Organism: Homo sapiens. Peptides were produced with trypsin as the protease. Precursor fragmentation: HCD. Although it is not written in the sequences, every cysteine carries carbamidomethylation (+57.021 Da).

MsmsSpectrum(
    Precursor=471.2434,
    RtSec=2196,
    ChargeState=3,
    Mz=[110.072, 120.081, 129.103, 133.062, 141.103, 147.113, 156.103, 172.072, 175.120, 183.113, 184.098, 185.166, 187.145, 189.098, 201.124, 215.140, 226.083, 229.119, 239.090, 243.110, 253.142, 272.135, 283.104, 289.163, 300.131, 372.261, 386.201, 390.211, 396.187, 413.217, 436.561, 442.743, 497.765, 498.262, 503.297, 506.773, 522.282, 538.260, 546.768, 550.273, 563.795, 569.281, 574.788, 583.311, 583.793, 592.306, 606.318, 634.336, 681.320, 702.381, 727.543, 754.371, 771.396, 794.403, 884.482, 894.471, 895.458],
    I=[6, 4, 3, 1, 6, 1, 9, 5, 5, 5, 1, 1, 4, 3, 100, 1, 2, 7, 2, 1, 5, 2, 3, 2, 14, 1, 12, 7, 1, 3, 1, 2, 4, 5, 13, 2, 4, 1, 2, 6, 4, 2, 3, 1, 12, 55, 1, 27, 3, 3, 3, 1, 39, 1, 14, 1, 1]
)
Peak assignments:
- 175.120: y(1)
- 289.163: y(2)
- 390.211: y(3)
- 503.297: y(4)
- 634.336: y(5)
- 771.396: y(6)
- 386.201: y(6)^2
- 884.482: y(7)
- 442.743: y(7)^2
- 506.773: y(8)^2
- 563.795: y(9)^2
- 592.306: y(10)^2
- 229.119: b(2)
- 272.135: y(2)-NH3
- 754.371: y(6)-NH3
- 497.765: y(8)-H2O^2
- 498.262: y(8)-NH3^2
- 583.793: y(10)-NH3^2
- 201.124: a(2)
- 172.072: int(GN)
- 187.145: int(LT-CO)
- 215.140: int(LT)
- 243.110: int(NQ)
- 300.131: int(GNQ)
- 413.217: int(IGNQ)
- 110.072: imm(H)
Interpretation: DIGNQLHMLTNR
Confidence: 99%
Mods: none
Precursor error: +3.2 ppm
Protein: Transformation/transcription domain-associated protein (TRRAP, Q9Y4A5)
Location: 2583-2594
Precursor neutral mass: 1410.708 Da
Order taken from the database: D1-I2